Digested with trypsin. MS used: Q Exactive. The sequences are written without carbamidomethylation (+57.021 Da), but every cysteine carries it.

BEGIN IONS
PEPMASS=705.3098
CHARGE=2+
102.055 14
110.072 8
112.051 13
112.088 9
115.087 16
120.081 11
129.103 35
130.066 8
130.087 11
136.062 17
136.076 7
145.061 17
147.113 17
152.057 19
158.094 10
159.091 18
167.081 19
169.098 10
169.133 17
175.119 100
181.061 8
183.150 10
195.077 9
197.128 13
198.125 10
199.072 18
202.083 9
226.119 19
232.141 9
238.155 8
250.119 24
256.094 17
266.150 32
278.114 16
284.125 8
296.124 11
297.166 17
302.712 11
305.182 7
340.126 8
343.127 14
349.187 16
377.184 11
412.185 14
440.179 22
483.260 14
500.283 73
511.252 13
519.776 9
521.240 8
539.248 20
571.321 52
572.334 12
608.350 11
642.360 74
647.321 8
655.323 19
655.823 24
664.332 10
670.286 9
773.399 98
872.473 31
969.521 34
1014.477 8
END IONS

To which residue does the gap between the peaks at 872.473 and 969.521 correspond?
The gap is 97.048, which matches proline (P), residue mass 97.053.

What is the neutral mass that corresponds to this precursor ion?
From (m/z − 1.00728) × 2 we get 1408.605 Da.

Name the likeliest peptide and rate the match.
- SGES[Phospho]PVMAAPLDR - 99%

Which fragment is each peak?
175.119 -> y1, 500.283 -> y4, 571.321 -> y5, 642.360 -> y6, 773.399 -> y7, 872.473 -> y8, 969.521 -> y9, 145.061 -> b2, 158.094 -> y1-17, 483.260 -> y4-17, 519.776 -> y10-98(2+), 256.094 -> b3-18, 343.127 -> b4-98, 440.179 -> b5-98, 539.248 -> b6-98, 670.286 -> b7-98, 169.098 -> internal AP, 169.133 -> internal PV-28, 197.128 -> internal PV, 102.055 -> Imm-E, 112.088 -> Imm-R-17

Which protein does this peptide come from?
Zn(2)-C6 fungal-type domain-containing protein (NCU00445, Q7RXR4), residues 180 to 192.

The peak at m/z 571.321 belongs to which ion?
The m/z 571.321 peak is y5, meaning the last 5 residues (APLDR), charge 1+.

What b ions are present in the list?
b2.